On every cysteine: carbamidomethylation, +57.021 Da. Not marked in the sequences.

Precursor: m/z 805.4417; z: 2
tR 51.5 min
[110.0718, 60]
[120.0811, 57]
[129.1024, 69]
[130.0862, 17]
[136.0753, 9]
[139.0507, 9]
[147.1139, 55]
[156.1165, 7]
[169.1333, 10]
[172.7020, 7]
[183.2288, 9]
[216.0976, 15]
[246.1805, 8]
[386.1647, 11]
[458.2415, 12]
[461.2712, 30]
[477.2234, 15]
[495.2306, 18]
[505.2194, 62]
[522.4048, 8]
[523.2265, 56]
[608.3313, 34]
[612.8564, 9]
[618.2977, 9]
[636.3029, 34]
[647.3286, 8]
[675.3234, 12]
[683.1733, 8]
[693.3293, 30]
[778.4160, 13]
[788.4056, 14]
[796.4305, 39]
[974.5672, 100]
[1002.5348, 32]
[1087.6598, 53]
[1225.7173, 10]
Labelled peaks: 147.1139 is y1; 246.1805 is y2; 461.2712 is y4; 608.3313 is y5; 974.5672 is y9; 1087.6598 is y10; 612.8564 is y11²⁺; 386.1647 is b4; 523.2265 is b5; 636.3029 is b6; 693.3293 is b7; 1002.5348 is b10; 129.1024 is y1-H2O; 130.0862 is y1-NH3; 139.0507 is b2-H2O; 505.2194 is b5-H2O; 618.2977 is b6-H2O; 675.3234 is b7-H2O; 788.4056 is b8-H2O; 495.2306 is a5; 796.4305 is parent-H2O²⁺; 216.0976 is int(NT); 458.2415 is int(PVFN); 110.0718 is Imm-H; 120.0811 is Imm-F
Hits:
* [Acetyl]-GGQTHLGLPVFNTVK (confidence 0.80)
* another sequence or form (confidence 0.20)
Observed mass: 1608.869 Da

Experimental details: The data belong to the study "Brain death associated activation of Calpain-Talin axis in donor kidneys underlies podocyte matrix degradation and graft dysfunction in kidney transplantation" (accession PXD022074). The sample derives from Homo sapiens. Experimental condition: run type: fraction series; material: kidney cortex biopsy, pooled; fraction: gel slice 16. Protein digestion was performed with trypsin. The experiment used Q Exactive HF as its mass spectrometer.